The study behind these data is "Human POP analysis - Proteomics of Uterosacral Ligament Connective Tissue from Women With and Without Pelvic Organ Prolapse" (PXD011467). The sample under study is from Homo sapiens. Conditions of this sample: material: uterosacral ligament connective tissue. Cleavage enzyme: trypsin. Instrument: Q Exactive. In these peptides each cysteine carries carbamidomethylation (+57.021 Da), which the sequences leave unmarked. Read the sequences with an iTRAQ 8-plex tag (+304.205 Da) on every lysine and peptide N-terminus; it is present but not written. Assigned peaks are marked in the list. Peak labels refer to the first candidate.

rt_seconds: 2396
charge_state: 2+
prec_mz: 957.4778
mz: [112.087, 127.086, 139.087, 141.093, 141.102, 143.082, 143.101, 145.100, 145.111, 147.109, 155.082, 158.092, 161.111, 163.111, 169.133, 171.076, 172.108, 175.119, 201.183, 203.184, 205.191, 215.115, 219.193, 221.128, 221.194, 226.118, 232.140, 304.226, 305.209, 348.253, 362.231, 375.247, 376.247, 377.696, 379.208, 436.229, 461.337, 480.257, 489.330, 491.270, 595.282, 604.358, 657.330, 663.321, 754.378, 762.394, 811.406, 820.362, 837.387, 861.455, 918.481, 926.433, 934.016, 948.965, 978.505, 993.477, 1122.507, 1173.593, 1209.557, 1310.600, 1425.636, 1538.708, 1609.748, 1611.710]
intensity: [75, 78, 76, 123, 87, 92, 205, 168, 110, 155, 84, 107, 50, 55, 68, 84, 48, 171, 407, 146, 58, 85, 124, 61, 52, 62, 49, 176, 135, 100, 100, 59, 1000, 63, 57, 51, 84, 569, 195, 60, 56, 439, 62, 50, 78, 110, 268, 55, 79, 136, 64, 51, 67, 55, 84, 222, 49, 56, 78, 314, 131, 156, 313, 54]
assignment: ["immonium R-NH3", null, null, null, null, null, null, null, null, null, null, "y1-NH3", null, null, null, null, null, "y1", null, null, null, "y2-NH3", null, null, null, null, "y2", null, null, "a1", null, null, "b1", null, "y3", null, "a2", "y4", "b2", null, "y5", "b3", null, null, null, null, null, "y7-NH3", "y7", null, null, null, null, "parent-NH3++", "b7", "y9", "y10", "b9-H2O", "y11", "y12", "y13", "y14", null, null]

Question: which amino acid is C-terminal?
That is arginine (R).

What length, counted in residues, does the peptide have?
Residue count: 15.

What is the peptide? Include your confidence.
ALDTSEGVNQDTFGR [0.99]

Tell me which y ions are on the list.
y1, y2, y3, y4, y5, y7, y9, y10, y11, y12, y13 and y14.

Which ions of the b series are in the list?
b1, b2, b3 and b7.